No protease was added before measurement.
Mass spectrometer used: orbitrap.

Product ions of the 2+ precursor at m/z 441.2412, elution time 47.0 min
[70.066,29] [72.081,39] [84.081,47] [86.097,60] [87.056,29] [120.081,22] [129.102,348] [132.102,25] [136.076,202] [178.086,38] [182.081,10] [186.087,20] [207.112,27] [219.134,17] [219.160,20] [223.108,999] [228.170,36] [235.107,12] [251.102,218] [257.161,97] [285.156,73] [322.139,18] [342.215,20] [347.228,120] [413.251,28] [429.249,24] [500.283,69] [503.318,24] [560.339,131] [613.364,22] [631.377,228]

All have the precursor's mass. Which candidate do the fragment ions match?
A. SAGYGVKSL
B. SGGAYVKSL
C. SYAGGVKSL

Choice C, SYAGGVKSL. Matched b and y ions by option: 4 for A, 3 for B and 8 for C.

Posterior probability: 0.99
Assignments: immonium V = 72.081, immonium K-NH3 = 84.081, immonium L/I = 86.097, y1 = 132.102, immonium Y = 136.076, internal AGG = 186.087, internal YA-CO = 207.112, y2 = 219.134, a2 = 223.108, internal VK = 228.170, internal YA = 235.107, b2 = 251.102, internal AGGV = 285.156, b3 = 322.139, internal GGVK = 342.215, y3 = 347.228, y5 = 503.318, y6 = 560.339, y7-H2O = 613.364, y7 = 631.377